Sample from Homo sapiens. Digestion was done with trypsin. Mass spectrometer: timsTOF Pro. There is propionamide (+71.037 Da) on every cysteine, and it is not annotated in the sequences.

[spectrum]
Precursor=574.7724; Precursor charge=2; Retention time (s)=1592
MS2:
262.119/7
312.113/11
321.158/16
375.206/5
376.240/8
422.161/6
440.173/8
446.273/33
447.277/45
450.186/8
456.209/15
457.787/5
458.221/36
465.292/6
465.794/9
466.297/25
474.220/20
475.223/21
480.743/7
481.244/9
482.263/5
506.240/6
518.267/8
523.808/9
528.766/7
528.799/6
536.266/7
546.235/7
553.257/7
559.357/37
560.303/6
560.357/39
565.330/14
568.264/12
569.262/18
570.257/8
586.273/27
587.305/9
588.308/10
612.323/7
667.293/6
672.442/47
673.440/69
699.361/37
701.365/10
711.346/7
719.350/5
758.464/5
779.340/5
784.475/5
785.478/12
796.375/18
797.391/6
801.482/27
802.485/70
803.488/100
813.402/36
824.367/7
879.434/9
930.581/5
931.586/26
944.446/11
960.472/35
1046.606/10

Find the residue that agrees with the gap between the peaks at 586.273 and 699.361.
The observed gap, 113.088, agrees with the residue mass of leucine or isoleucine (L/I), 113.084.

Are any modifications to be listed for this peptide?
The answer is no.

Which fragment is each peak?
321.158 = y2 | 375.206 = internal FNI | 440.173 = internal QHC | 450.186 = b4 | 458.221 = y3 | 480.743 = y7^2 | 506.240 = internal MFNI | 546.235 = b5-17 | 553.257 = internal IQHC | 568.264 = y4-18 | 586.273 = y4 | 699.361 = y5 | 796.375 = y6-17 | 813.402 = y6 | 960.472 = y7

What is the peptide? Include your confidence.
GMFNIQHCK
Confidence: 99%

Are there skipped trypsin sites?
No.

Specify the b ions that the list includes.
b4.

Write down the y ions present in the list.
y2, y3, y4, y5, y6 and y7.

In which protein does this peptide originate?
Alpha-1-antitrypsin (SERPINA1, P01009), residues 249 to 257.